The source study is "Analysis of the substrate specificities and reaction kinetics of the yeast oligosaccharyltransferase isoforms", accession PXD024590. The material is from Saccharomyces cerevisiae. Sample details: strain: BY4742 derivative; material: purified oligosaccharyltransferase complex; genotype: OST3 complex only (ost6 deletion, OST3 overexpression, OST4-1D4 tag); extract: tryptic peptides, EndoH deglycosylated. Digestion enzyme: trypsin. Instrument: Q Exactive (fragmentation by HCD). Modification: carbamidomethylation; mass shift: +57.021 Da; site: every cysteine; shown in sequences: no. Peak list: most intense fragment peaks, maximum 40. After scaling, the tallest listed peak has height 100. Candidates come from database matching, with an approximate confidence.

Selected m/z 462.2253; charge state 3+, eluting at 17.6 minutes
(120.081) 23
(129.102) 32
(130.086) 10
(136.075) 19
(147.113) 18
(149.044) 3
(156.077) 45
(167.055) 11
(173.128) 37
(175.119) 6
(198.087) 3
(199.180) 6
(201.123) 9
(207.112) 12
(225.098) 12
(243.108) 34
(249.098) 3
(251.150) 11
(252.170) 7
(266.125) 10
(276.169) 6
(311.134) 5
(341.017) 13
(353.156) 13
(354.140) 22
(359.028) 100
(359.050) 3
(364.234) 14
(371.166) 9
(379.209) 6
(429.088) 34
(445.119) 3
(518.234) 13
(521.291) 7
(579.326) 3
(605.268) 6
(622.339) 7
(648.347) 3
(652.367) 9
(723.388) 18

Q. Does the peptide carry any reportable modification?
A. None to report.

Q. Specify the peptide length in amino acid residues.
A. A total of 12 residues.

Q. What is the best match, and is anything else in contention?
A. LLHQSSNSFQSH
Reliability: high, 99%

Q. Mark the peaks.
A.
120.081: imm. F
156.077: y1+
199.180: a2+
225.098: y2-H2O+
243.108: y2+
353.156: y3-H2O+
354.140: y3-NH3+
364.234: b3+
371.166: y3+
379.209: internal-LHQ
518.234: y4+
579.326: b5+
605.268: y5+
648.347: b6-H2O+

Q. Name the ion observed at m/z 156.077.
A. At m/z 156.077: y1+, corresponding to the last residue (H), charge 1+.

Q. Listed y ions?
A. y1, y2, y3, y4 and y5.